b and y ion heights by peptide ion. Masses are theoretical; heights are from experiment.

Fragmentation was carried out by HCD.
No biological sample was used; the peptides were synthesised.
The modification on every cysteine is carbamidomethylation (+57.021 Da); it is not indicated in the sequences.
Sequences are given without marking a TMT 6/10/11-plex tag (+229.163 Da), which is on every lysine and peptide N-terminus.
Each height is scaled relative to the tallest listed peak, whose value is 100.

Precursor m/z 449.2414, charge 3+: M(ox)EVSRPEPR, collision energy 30
1) 175.12 | 10 = y1
2) 249.64 | 6 = y4^2+
3) 272.17 | 100 = y2
4) 327.69 | 1 = y5^2+
5) 377.21 | 1 = b1
6) 420.74 | 13 = y7^2+
7) 424.73 | 7 = b5^2+
8) 473.25 | 3 = b6^2+
9) 485.26 | 5 = y8^2+
10) 498.27 | 23 = y4
11) 537.78 | 47 = b7^2+
12) 586.30 | 2 = b8^2+
13) 605.32 | 3 = b3
14) 692.35 | 1 = b4

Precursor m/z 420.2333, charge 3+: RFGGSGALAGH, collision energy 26
1) 156.08 | 57 = y1
2) 213.10 | 17 = y2
3) 284.14 | 5 = y3
4) 396.22 | 1 = b6^2+
5) 397.22 | 3 = y4
6) 431.74 | 18 = b7^2+
7) 468.26 | 1 = y5
8) 488.28 | 42 = b8^2+
9) 523.80 | 45 = b9^2+
10) 525.28 | 2 = y6
11) 552.31 | 100 = b10^2+
12) 862.47 | 5 = b7
13) 975.56 | 1 = b8

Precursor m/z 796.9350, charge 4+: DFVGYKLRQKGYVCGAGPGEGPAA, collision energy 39
1) 161.09 | 16 = y2
2) 258.14 | 80 = y3
3) 315.17 | 29 = y4
4) 345.20 | 63 = b1
5) 492.27 | 27 = b2
6) 584.84 | 8 = b6^2+
7) 591.33 | 16 = b3
8) 598.28 | 6 = y7
9) 641.38 | 6 = b7^2+
10) 648.36 | 19 = b4
11) 660.74 | 5 = b11^3+
12) 715.09 | 11 = b12^3+
13) 719.43 | 3 = b8^2+
14) 748.12 | 15 = b13^3+
15) 783.46 | 7 = b9^2+
16) 801.46 | 15 = b14^3+
17) 820.47 | 51 = b15^3+
18) 844.15 | 45 = b16^3+
19) 863.15 | 100 = b17^3+
20) 895.50 | 6 = b18^3+
21) 914.51 | 24 = b19^3+
22) 957.52 | 18 = b20^3+
23) 976.53 | 25 = b21^3+
24) 1072.14 | 9 = b12^2+
25) 1121.67 | 7 = b13^2+
26) 1187.66 | 9 = y19^2+
27) 1201.68 | 6 = b14^2+
28) 1230.20 | 7 = b15^2+
29) 1265.71 | 6 = b16^2+
30) 1294.22 | 10 = b17^2+

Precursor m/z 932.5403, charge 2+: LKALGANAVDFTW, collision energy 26
1) 205.10 | 4 = y1
2) 306.14 | 14 = y2
3) 343.25 | 2 = b1
4) 453.21 | 2 = y3
5) 506.85 | 2 = b6^2+
6) 563.87 | 6 = b7^2+
7) 568.24 | 1 = y4
8) 599.39 | 21 = b8^2+
9) 648.92 | 42 = b9^2+
10) 700.51 | 2 = b2
11) 706.44 | 100 = b10^2+
12) 771.55 | 1 = b3
13) 779.97 | 61 = b11^2+
14) 830.50 | 81 = b12^2+
15) 884.63 | 4 = b4
16) 941.65 | 1 = b5
17) 1012.69 | 2 = b6
18) 1126.73 | 1 = b7
19) 1197.77 | 2 = b8
20) 1296.84 | 3 = b9
21) 1411.87 | 2 = b10